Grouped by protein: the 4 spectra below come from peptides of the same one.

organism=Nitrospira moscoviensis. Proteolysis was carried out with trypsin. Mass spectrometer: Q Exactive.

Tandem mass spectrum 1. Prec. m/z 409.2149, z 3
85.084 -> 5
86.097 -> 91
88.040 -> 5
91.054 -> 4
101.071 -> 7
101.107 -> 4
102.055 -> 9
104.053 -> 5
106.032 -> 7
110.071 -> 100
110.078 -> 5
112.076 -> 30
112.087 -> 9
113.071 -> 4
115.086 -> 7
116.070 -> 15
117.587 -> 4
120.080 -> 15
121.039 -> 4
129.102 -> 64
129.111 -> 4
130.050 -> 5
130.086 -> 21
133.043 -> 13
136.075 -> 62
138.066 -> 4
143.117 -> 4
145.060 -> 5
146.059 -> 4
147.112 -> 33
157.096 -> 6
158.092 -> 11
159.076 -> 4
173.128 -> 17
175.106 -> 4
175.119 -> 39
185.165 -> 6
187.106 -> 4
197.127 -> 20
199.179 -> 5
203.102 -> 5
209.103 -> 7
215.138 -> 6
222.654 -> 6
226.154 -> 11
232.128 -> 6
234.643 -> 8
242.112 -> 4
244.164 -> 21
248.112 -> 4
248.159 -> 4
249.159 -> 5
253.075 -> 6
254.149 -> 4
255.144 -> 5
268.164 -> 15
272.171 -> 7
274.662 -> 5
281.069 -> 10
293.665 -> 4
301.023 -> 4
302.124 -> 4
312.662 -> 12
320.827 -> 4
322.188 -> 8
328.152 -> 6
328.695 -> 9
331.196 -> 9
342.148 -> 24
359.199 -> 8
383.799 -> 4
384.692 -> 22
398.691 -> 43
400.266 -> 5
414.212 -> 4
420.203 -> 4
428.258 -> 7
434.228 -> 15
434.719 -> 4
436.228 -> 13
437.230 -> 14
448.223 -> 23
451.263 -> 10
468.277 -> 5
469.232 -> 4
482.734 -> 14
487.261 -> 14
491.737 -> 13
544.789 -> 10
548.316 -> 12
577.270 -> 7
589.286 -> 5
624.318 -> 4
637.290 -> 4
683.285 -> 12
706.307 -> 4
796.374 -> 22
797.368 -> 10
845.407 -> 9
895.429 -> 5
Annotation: 86.097 [immonium L/I]; 101.107 [immonium K]; 102.055 [immonium E]; 104.053 [immonium M]; 110.071 [immonium H]; 112.087 [immonium R-17]; 129.102 [y1-18]; 129.111 [immonium R]; 130.086 [y1-17]; 147.112 [y1]; 157.096 [y3-18^2]; 226.154 [y2-18]; 244.164 [y2]; 331.196 [y3]; 342.148 [b5^2]; 398.691 [b6^2]; 448.223 [b7^2]; 482.734 [b8-18^2]; 491.737 [b8^2]; 544.789 [y9^2]; 683.285 [b5]; 796.374 [b6]; 895.429 [b7]
Assignment: HMREELVSPK
Reliability: very strong
Next best: none found

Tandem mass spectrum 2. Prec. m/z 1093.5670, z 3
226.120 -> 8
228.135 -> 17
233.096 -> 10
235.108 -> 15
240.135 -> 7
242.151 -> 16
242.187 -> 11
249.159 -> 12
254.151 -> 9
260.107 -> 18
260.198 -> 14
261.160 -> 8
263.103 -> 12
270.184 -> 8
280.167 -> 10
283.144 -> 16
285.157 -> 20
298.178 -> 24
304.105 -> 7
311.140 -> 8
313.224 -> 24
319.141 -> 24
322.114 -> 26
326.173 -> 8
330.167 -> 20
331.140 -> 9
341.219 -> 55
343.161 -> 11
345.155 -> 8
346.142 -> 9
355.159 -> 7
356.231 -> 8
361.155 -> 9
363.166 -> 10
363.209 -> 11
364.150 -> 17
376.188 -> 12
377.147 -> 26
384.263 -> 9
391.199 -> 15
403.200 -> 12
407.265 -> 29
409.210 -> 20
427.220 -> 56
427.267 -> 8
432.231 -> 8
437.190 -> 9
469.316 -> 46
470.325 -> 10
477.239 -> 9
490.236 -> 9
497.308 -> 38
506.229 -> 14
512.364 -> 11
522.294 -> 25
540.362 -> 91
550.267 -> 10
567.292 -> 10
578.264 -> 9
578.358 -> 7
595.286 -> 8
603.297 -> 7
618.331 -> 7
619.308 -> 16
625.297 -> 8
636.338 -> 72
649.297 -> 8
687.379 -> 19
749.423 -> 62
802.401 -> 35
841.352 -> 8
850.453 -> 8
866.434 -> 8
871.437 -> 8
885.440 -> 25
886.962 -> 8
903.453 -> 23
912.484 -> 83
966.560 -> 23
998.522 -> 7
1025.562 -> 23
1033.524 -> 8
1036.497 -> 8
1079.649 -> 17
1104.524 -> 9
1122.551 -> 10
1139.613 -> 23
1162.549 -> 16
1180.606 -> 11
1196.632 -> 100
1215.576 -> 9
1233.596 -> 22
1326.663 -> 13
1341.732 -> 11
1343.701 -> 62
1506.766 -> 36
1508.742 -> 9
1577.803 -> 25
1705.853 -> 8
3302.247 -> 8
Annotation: 242.151 [internal ALG]; 242.187 [y2-18]; 254.151 [b3-17]; 260.198 [y2]; 270.184 [internal LGV]; 280.167 [internal PIS-18]; 285.157 [internal GNL]; 298.178 [internal PIS]; 313.224 [internal KAL]; 319.141 [internal FGN]; 330.167 [internal ISE]; 341.219 [internal ALGV]; 343.161 [internal IND]; 346.142 [internal FDT-18]; 361.155 [internal TMQ]; 363.166 [internal QAY]; 364.150 [internal FDT]; 376.188 [internal IFD]; 377.147 [internal NDF]; 384.263 [b4]; 391.199 [internal NLY]; 407.265 [y3]; 427.220 [internal PISE]; 506.229 [internal YIND]; 522.294 [y4]; 618.331 [y5-18]; 619.308 [y5-17]; 636.338 [y5]; 749.423 [y6]; 886.962 [b17^2]; 912.484 [y7]; 966.560 [b10]; 1025.562 [y8]; 1033.524 [b19-17^2]; 1079.649 [b11]; 1139.613 [y9]; 1196.632 [y10]; 1326.663 [y11-17]; 1341.732 [b13]; 1343.701 [y11]; 1506.766 [y12]; 1577.803 [y13]; 1705.853 [y14]
Assignment: AKALGVPISEIFDTMQAYFGNLYINDFLK
Reliability: very strong
Next best: none found

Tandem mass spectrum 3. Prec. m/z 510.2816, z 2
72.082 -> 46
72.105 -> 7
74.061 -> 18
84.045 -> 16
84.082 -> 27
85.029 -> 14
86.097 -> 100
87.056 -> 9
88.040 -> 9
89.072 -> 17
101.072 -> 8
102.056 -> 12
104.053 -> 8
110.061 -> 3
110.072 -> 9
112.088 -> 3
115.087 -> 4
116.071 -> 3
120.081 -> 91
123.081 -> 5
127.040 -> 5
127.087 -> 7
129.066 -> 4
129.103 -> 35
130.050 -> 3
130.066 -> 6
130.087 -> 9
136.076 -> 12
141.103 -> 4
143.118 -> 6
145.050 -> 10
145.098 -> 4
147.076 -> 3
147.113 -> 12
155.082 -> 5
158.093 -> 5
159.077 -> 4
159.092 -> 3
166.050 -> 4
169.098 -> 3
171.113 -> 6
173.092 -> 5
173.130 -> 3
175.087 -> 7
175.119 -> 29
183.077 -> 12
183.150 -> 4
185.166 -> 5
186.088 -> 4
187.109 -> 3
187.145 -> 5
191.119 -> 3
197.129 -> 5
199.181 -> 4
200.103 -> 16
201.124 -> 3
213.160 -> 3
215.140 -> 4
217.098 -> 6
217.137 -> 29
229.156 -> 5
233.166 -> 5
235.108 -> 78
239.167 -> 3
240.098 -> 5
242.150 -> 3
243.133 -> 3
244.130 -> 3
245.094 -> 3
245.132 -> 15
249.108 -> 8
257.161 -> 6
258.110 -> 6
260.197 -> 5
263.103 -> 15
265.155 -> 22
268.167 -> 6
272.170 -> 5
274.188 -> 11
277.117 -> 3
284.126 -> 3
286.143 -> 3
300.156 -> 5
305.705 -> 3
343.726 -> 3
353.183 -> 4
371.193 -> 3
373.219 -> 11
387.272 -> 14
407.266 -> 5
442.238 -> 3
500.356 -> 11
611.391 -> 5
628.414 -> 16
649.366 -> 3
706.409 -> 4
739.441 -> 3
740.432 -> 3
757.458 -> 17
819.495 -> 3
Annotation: 72.082 [immonium V]; 84.045 [immonium E-18]; 86.097 [immonium L/I]; 88.040 [a1]; 101.072 [immonium Q]; 102.056 [immonium E]; 112.088 [immonium R-17]; 120.081 [immonium F]; 158.093 [y1-17]; 175.119 [y1]; 185.166 [internal IV-28]; 213.160 [internal IV]; 235.108 [a2]; 240.098 [internal EQ-18]; 242.150 [internal QL]; 245.094 [b2-18]; 257.161 [y2-17]; 258.110 [internal EQ]; 263.103 [b2]; 274.188 [y2]; 277.117 [internal FE]; 353.183 [internal EQL-18]; 371.193 [internal EQL]; 387.272 [y3]; 500.356 [y4]; 611.391 [y5-17]; 628.414 [y5]; 739.441 [y6-18]; 740.432 [y6-17]; 757.458 [y6]
Assignment: DFEQLIVR
Reliability: very strong
Next best: none found

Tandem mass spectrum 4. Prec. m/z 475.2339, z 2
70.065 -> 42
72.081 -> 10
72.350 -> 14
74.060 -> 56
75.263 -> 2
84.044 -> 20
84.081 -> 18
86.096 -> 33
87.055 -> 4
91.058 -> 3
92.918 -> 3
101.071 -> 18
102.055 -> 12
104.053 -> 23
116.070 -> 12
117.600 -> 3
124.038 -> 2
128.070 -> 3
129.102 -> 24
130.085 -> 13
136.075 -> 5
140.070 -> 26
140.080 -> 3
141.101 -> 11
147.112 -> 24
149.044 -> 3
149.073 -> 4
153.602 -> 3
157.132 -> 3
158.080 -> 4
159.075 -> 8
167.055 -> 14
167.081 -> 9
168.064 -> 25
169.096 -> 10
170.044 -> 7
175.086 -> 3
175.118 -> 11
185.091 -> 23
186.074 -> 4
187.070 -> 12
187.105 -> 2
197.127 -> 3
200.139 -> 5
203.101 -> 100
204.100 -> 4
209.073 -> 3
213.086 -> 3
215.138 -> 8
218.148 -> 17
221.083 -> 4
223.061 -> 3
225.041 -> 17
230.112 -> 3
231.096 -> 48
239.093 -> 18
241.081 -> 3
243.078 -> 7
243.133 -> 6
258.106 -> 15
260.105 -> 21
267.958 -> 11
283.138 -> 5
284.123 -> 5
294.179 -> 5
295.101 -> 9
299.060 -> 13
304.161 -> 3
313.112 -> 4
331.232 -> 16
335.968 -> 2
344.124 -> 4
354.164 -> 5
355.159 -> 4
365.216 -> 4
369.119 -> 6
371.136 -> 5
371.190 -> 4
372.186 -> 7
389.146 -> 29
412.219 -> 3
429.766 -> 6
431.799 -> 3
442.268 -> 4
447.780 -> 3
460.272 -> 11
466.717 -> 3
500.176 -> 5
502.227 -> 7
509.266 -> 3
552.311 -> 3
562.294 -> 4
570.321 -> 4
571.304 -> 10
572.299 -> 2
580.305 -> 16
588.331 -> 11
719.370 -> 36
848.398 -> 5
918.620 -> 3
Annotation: 74.060 [a1]; 84.044 [immonium E-18]; 84.081 [immonium K-17]; 86.096 [immonium L/I]; 101.071 [immonium Q]; 102.055 [immonium E]; 104.053 [immonium M]; 129.102 [y1-18]; 130.085 [y1-17]; 147.112 [y1]; 200.139 [y2-18]; 203.101 [a2]; 213.086 [b2-18]; 218.148 [y2]; 231.096 [b2]; 331.232 [y3]; 344.124 [b3-18]; 371.136 [internal EMQ-18]; 371.190 [internal QEL]; 389.146 [internal EMQ]; 460.272 [y4]; 466.717 [p-17^2]; 502.227 [internal MQEL]; 570.321 [y5-18]; 571.304 [y5-17]; 588.331 [y5]; 719.370 [y6]
Assignment: TEMQELAK
Reliability: very strong
Next best: none found

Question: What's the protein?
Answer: Multidrug efflux system protein (NITMOv2_0025, A0A0K2G6J6).

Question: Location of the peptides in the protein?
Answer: DFEQLIVR (247-254), TEMQELAK (310-317), HMREELVSPK (421-430), AKALGVPISEIFDTMQAYFGNLYINDFLK (732-760).

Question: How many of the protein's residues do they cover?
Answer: 55 out of 1084 residues (5%).